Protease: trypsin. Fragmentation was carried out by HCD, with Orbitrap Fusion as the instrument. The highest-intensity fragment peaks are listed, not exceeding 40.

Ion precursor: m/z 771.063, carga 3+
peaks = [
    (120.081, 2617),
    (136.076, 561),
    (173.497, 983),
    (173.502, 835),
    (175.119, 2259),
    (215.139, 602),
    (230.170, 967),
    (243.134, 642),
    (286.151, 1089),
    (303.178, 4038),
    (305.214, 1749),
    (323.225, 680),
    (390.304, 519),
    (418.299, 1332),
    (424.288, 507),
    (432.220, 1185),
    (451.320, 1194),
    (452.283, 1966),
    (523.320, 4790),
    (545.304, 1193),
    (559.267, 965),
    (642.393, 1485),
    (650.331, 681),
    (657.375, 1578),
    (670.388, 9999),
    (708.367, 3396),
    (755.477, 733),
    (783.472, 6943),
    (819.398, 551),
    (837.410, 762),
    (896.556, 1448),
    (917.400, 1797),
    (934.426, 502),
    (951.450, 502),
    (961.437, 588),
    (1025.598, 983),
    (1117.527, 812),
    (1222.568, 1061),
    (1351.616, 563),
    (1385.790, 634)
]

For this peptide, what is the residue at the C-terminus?
It is arginine (R).

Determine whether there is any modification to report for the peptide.
Yes, the following: a TMTpro tag on the N-terminus and oxidation on M9.

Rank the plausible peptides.
(tmtpro)-FAFLLESTM(ox)NEYIEQR
Probability correct: 90%

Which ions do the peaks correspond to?
- 175.119: y1
- 303.178: y2
- 432.220: y3
- 545.304: y4
- 708.367: y5
- 837.410: y6
- 951.450: y7
- 452.283: b1
- 523.320: b2
- 670.388: b3
- 783.472: b4
- 896.556: b5
- 1025.598: b6
- 286.151: y2-NH3
- 819.398: y6-H2O
- 934.426: y7-NH3
- 1222.568: y10-CH4SO
- 1351.616: y11-CH4SO
- 424.288: a1
- 642.393: a3
- 755.477: a4
- 215.139: int LE-CO
- 243.134: int LE
- 120.081: F immonium
- 136.076: Y immonium
- 305.214: whole tag

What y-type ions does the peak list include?
y1, y2, y3, y4, y5, y6 and y7.